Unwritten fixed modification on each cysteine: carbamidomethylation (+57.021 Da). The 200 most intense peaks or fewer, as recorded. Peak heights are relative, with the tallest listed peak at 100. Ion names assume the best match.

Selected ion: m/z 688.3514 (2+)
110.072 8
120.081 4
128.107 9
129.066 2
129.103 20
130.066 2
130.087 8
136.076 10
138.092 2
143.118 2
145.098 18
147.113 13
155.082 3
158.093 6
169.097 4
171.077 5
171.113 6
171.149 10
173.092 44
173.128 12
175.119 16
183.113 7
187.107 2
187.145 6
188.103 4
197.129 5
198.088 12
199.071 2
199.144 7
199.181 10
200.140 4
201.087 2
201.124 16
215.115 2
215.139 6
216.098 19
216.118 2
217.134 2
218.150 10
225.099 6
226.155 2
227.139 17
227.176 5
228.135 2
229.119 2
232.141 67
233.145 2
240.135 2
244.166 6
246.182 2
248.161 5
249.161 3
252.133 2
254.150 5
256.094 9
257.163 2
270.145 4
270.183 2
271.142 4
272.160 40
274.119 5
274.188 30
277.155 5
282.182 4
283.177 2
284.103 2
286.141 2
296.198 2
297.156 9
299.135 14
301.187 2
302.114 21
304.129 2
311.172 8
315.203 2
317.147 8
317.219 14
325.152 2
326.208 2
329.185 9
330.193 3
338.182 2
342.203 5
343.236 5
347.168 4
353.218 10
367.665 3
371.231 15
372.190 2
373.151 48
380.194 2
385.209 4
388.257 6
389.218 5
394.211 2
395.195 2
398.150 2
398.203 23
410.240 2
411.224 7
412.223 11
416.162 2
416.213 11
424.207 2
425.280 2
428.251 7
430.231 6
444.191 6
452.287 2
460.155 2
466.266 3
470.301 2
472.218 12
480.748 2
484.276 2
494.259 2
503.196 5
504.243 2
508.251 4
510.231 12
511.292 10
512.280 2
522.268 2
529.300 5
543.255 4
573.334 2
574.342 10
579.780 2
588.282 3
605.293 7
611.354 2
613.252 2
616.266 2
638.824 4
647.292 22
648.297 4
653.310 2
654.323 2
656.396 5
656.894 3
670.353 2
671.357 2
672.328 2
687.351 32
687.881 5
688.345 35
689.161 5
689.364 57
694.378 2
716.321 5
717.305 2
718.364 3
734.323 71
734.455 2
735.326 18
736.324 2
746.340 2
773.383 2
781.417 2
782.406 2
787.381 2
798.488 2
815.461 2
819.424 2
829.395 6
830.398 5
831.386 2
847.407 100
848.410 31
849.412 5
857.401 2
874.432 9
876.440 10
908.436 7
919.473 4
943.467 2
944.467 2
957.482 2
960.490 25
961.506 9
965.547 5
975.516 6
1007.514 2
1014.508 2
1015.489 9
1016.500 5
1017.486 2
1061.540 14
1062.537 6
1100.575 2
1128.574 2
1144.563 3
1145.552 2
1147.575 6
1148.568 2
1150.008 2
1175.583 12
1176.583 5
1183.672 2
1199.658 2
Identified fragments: 175.119 = y1 +R, 232.141 = y2 +G, 347.168 = y3 +D, 510.231 = y4 +Y, 647.292 = y5 +H, 734.323 = y6 +S, 367.665 = y6++, 847.407 = y7 +I, 424.207 = y7++, 960.490 = y8 +I, 480.748 = y8++, 1061.540 = y9 +T, 1175.583 = y10 +N, 638.824 = y11++ +T, 201.124 = b2 +VT, 416.213 = b4 +NT, 529.300 = b5 +I, 1144.563 = b10, 158.093 = y1-NH3, 215.115 = y2-NH3, 829.395 = y7-H2O, 943.467 = y8-NH3, 522.268 = y9-H2O++, 579.780 = y10-NH3++, 183.113 = b2-H2O, 297.156 = b3-H2O, 398.203 = b4-H2O, 511.292 = b5-H2O, 173.128 = a2, 187.145 = internal-TI-CO, 188.103 = internal-TN-CO, 197.129 = internal-TI-H2O, 198.088 = internal-TN-H2O, 199.181 = internal-II-CO, 215.139 = internal-TI, 216.098 = internal-TN, 225.099 = internal-SH, 227.176 = internal-II, 299.135 = internal-TNT-H2O, 311.172 = internal-NTI-H2O, 317.147 = internal-TNT, 329.185 = internal-NTI, 338.182 = internal-ISH, 430.231 = internal-TNTI, 110.072 = imm H, 136.076 = imm Y, 233.145 = y2 iso1, 648.297 = y5 iso1, 735.326 = y6 iso1, 736.324 = y6 iso2, 830.398 = y7-H2O iso1, 848.410 = y7 iso1, 849.412 = y7 iso2, 1062.537 = y9 iso1, 1176.583 = y10 iso1
Proposed sequence: VTNTIISHYDGR
Match probability: 99%
Molecular formula: C59H94N18O20
Precursor mass error: -0.7 ppm
Matched intensity: 44%
Species: Homo sapiens

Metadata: The sample was prepared from Homo sapiens. Note that fragmentation was by HCD.